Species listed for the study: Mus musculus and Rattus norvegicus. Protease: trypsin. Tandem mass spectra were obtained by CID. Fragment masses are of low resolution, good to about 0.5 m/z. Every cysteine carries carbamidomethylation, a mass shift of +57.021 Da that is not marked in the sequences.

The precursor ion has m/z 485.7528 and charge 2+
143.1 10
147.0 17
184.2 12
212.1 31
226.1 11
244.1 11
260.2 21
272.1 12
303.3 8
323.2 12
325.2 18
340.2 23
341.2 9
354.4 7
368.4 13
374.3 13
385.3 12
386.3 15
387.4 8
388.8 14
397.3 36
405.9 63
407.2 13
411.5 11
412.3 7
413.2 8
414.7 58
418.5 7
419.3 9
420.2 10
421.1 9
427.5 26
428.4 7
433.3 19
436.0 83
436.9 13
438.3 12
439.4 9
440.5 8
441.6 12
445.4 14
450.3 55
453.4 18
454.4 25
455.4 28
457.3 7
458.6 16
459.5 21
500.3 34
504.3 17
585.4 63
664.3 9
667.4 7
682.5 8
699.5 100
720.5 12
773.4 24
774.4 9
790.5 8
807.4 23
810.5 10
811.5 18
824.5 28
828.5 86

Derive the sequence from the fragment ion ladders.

The 2+ precursor at m/z 485.7528 corresponds to a neutral mass of 969.491 Da.

y series read C-terminus first; origin at water plus a proton (19.018):
y1 147.0: +128.0 = K/Q
y2 260.2: +113.2 = L/I
y3 374.3: +114.1 = N
y5 585.4: +211.1 = a gap consistent with N + P
y6 699.5: +114.1 = N
y7 828.5: +129.0 = E
Last y -> MH+ (whole peptide): 142.0 = perhaps A + A

b ions read from the N-terminal end; the starting point is a proton (1.007):
b2 143.1: +142.1 = perhaps A + A
b3 272.1: +129.0 = E
b4 386.3: +114.2 = N
b5 500.3: +114.0 = N
b? 824.5: +324.2 = residues not identified by this step
The last b ion falls 128.0 short of MH+ minus water, which corresponds to K/Q

Joining the ladders at b 500.3 and y 374.3: 96.9 = P

Partial sequence: <142.1>ENNPNL(K/Q). L = Leu or Ile.

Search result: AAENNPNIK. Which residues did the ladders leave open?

- AA: calculated 142.074, observed 142.1
Total: 969.488 Da calculated, 969.491 Da from the precursor.

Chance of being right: 99%
Fragment annotation: 699.5 [y_6] | 828.5 [y_7] | 585.4 [y_5] | 414.7 [y_7++] | 450.3 [y_8++] | 500.3 [b_5] | 824.5 [b_8] | 807.4 [b_8-NH3] | 260.2 [y_2] | 811.5 [y_7-NH3] | 147.0 [y_1] | 386.3 [b_4] | 374.3 [y_3] | 272.1 [b_3] | 244.1 [a_3] | 143.1 [b_2] | 810.5 [y_7-H2O]